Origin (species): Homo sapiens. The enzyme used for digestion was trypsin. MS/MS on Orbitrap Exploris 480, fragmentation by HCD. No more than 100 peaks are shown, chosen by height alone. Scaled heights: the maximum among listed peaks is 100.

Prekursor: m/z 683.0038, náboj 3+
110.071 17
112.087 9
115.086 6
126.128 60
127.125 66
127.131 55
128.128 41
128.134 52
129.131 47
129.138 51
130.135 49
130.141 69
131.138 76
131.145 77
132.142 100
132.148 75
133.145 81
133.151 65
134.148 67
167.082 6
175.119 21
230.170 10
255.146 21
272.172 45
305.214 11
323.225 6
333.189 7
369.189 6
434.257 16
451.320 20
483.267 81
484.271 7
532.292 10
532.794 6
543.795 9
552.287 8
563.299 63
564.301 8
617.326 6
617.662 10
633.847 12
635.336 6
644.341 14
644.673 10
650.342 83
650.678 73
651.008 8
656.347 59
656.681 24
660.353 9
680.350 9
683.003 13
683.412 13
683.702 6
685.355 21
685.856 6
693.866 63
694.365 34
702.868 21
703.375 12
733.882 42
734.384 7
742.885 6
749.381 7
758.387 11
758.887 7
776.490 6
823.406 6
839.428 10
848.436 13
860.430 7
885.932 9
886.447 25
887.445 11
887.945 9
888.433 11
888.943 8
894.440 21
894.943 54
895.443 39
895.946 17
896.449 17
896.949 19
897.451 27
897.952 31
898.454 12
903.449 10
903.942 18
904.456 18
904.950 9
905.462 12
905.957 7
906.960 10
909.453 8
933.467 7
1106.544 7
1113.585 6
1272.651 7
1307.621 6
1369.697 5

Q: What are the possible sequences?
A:
1. [+304.2071]-EEPPELNRQS[+79.9663]PNPR (confidence 0.99)

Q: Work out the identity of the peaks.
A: y1+ = 175.119, y2+ = 272.172, y4+ = 483.267, b1+ = 434.257, b2+ = 563.299, b3+ = 660.353, b5+ = 886.447, b7+ = 1113.585, b8++ = 635.336, y2-NH3+ = 255.146, y3-NH3+ = 369.189, y5-H3PO4+ = 552.287, y6-H3PO4+ = 680.350, y9-H3PO4++ = 532.292, y12-H3PO4++ = 693.866, y13-H3PO4++ = 758.387, b10-H3PO4++ = 733.882, b12-H3PO4++ = 839.428, parent-H3PO4+++ = 650.342, parent+++ = 683.003, Imm-R-NH3 = 112.087, whole tag = 305.214, reporter ion = 126.128, reporter ion = 127.125, reporter ion = 127.131, reporter ion = 128.128, reporter ion = 128.134, reporter ion = 129.131, reporter ion = 129.138, reporter ion = 130.135, reporter ion = 130.141, reporter ion = 131.138, reporter ion = 131.145, reporter ion = 132.142, reporter ion = 132.148, reporter ion = 133.145, reporter ion = 133.151, reporter ion = 134.148, y4+ iso1 = 484.271, y9-H3PO4++ iso1 = 532.794, b2+ iso1 = 564.301, parent-H3PO4+++ iso1 = 650.678, parent-H3PO4+++ iso2 = 651.008, y12-H3PO4++ iso1 = 694.365, b10-H3PO4++ iso1 = 734.384, y13-H3PO4++ iso1 = 758.887, b5+ iso1 = 887.445